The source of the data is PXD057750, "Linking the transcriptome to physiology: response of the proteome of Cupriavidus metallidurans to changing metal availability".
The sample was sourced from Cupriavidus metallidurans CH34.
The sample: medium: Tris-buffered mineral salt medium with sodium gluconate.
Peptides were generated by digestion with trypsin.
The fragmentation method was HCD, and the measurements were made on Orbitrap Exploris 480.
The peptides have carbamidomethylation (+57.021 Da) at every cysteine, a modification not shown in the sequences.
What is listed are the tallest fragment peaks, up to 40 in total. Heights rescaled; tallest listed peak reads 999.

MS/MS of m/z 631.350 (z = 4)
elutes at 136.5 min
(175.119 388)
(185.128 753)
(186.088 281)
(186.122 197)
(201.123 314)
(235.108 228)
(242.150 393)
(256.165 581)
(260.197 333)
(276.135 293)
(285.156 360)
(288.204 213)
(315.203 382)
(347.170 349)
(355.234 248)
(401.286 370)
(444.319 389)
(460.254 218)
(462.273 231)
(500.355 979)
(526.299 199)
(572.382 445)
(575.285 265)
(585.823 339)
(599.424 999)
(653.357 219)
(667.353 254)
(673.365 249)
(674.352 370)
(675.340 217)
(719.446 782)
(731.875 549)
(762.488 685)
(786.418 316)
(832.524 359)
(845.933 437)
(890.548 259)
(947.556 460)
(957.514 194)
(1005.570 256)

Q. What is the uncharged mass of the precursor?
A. 2521.371 Da; that is (m/z − 1.00728) times 4.

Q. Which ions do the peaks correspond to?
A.
260.197	y(2)
444.319	y(4)
572.382	y(5)
719.446	y(6)
832.524	y(7)
947.556	y(8)
185.128	b(2)
256.165	b(3)
355.234	b(4)
585.823	b(11)++
667.353	b(12)++
731.875	b(13)++
845.933	b(15)++
347.170	internal FQA
460.254	internal LFQA

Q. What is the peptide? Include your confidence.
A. IAAVLQHVHSNYEIDLFQALIK (high, 99%)
Likely interfering peptide: LQGNIESFDQYVVLLR/3 at m/z 632.01, with y(1) 175.119, b(2) 242.150, y(2) 288.204, y(3) 401.286, y(4) 500.355, b(5) 526.299, y(5) 599.424, y(6) 762.488, y(7) 890.548, y(8) 1005.570